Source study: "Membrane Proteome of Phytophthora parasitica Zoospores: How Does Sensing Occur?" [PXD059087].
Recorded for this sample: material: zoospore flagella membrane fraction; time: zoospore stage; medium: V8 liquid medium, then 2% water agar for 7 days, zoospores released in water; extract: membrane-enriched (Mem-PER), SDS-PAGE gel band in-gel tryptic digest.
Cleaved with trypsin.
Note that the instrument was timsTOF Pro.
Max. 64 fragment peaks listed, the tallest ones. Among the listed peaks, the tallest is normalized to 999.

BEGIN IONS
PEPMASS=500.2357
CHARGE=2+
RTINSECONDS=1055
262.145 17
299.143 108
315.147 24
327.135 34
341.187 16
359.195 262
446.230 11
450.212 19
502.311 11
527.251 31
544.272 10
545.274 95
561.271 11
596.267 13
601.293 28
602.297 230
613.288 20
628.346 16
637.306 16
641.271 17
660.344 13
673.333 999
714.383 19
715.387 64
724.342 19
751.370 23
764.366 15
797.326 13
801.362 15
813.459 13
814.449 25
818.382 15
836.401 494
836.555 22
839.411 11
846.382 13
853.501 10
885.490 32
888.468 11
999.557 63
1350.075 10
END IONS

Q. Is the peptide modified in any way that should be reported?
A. No, nothing to report.

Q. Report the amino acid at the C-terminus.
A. Residue: lysine (K).

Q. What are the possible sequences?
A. YYAGWPDK
Assignment confidence: 0.99

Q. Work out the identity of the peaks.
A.
  262.145 y2
  359.195 y3
  545.274 y4
  602.297 y5
  673.333 y6
  836.401 y7
  327.135 b2
  641.271 b5
  341.187 y3-H2O
  818.382 y7-H2O
  299.143 a2
  315.147 int(AGW)

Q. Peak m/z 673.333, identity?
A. The ion y6 gives the peak at m/z 673.333; it corresponds to the last 6 residues (AGWPDK), charge 1+.